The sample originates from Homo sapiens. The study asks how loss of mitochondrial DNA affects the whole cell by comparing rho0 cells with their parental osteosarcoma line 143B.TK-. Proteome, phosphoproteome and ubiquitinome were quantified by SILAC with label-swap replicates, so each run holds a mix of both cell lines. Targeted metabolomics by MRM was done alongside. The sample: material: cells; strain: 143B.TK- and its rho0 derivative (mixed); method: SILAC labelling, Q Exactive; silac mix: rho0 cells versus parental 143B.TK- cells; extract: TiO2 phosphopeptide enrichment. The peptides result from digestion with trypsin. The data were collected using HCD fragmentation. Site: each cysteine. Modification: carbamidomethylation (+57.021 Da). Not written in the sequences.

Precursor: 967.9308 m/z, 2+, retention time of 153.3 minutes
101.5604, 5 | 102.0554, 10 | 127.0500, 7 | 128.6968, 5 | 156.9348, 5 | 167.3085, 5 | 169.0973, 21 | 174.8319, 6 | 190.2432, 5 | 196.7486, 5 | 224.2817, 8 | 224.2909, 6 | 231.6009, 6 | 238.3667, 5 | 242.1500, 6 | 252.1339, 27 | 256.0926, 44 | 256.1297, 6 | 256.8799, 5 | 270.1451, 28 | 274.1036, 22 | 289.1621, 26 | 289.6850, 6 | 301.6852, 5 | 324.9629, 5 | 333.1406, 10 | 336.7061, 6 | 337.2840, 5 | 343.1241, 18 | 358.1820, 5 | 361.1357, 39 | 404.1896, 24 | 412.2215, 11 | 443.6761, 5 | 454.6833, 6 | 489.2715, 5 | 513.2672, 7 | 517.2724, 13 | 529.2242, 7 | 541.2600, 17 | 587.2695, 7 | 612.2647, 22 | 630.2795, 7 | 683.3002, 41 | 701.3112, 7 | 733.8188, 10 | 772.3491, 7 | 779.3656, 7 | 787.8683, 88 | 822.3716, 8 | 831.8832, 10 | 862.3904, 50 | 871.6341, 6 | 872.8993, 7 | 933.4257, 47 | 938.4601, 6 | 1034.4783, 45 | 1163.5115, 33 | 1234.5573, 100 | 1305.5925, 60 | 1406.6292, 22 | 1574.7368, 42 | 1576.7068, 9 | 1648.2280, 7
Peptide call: [Carbamyl]-TESPATAAETASEELDNR [confident]
Mods: carbamylation on the N-terminus; Theoretical neutral mass: 1933.8501 Da; Mass error: -1.6 ppm; Protein's organism: Homo sapiens
Peak annotations: 102.0554 (imm E); 169.0973 (int. PA); 252.1339 (int. PAT-H2O); 256.0926 (b2-H2O); 256.1297 (int. SPA); 270.1451 (int. PAT); 274.1036 (b2); 289.1621 (y2); 333.1406 (a3); 343.1241 (b3-H2O); 361.1357 (b3); 404.1896 (y3); 412.2215 (int. PATAA); 517.2724 (y4); 529.2242 (b5); 541.2600 (int. PATAAE); 612.2647 (b6-H2O); 630.2795 (b6); 683.3002 (b7-H2O); 701.3112 (b7); 772.3491 (b8); 787.8683 (y15^2+); 822.3716 (y16-H2O^2+); 862.3904 (y7); 933.4257 (y8); 1034.4783 (y9); 1163.5115 (y10); 1234.5573 (y11); 1305.5925 (y12); 1406.6292 (y13); 1574.7368 (y15)